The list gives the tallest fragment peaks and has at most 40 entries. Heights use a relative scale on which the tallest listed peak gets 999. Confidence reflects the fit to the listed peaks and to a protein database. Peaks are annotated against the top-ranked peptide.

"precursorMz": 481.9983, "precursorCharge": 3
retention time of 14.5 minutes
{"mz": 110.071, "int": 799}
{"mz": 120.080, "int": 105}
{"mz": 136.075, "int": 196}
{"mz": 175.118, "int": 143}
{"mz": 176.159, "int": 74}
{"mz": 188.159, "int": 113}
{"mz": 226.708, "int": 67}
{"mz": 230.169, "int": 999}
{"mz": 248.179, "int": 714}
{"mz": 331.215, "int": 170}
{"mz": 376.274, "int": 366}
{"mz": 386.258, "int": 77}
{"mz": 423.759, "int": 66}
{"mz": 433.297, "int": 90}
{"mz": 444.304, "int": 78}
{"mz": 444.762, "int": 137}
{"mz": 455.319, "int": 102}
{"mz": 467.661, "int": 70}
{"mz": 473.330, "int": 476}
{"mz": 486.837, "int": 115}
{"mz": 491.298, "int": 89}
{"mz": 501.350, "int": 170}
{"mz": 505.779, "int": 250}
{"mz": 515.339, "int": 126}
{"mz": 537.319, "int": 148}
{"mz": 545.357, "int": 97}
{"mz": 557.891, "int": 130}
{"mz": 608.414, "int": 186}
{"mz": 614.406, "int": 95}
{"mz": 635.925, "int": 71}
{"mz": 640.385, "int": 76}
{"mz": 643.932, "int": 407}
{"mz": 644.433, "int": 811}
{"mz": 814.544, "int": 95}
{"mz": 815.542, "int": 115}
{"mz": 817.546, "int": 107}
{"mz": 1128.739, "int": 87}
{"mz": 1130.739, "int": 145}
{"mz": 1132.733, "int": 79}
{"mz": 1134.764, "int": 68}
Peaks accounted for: 376.274 y1 | 473.330 y2 | 331.215 b1 | 444.304 b2 | 515.339 b3 | 614.406 b4 | 455.319 y2-H2O | 230.169 whole tag
What it could be: {"[+229.1629]-TIAVK[+229.1629]PK[+229.1629]": 0.99}
Theoretical neutral mass: 1442.9793 Da; Intensity explained: 29%; Cleavages seen: 6 of 6; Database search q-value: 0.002; Observed mass: 1442.973 Da; Order not fixed by the main ion series: none

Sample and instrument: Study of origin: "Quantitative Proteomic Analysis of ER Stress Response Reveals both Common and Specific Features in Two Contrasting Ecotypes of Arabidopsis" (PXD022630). The sample was obtained from Arabidopsis thaliana. The sample: material: whole seedlings. enzyme=trypsin. The fragmentation method was HCD, and the measurements were made on Q Exactive.